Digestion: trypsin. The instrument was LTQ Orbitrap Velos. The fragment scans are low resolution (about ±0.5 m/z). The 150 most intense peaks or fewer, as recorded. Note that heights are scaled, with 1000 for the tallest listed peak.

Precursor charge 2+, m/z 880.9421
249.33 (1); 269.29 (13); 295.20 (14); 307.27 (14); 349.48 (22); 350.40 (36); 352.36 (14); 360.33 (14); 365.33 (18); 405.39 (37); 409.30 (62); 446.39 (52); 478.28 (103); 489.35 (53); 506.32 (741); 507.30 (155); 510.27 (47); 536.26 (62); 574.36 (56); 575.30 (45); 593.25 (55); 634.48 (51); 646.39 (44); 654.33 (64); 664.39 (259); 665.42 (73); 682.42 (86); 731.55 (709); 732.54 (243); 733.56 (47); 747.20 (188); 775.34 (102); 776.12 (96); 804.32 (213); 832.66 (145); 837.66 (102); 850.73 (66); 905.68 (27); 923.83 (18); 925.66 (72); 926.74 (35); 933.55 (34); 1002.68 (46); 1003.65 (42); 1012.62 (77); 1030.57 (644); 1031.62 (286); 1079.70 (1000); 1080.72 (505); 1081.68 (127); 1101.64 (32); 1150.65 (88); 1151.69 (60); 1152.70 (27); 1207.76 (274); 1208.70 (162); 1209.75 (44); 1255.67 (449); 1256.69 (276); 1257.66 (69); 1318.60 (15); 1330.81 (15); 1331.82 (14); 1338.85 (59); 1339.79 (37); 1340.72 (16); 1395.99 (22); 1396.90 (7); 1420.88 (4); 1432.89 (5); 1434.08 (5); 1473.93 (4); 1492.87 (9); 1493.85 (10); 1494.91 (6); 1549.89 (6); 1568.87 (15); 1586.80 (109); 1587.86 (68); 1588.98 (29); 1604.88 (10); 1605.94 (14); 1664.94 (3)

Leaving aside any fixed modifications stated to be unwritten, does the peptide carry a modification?
No, none.

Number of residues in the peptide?
19 amino acid residues.

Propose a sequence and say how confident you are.
1) PGGGPGMGAPGGHPKPPHR (99%)

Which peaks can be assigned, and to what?
405.39 = b6-H2O, 409.30 = y3, 489.35 = y4-NH3, 506.32 = y4, 507.30 = y4 isotope, 536.26 = b7-H2O, 593.25 = b8-H2O, 634.48 = y5, 654.33 = a9, 664.39 = b9-H2O, 682.42 = b9, 731.55 = y6, 732.54 = y6 isotope, 747.20 = y15++, 775.34 = y16++, 804.32 = y17++, 832.66 = y18++, 925.66 = y8, 926.74 = y8 isotope, 1012.62 = b13-H2O, 1030.57 = b13, 1031.62 = b13 isotope, 1079.70 = y10, 1080.72 = y10 isotope, 1150.65 = y11, 1151.69 = y11 isotope, 1207.76 = y12, 1208.70 = y12 isotope, 1255.67 = b15, 1256.69 = b15 isotope, 1338.85 = y13, 1339.79 = y13 isotope, 1568.87 = b18-H2O, 1586.80 = b18, 1587.86 = b18 isotope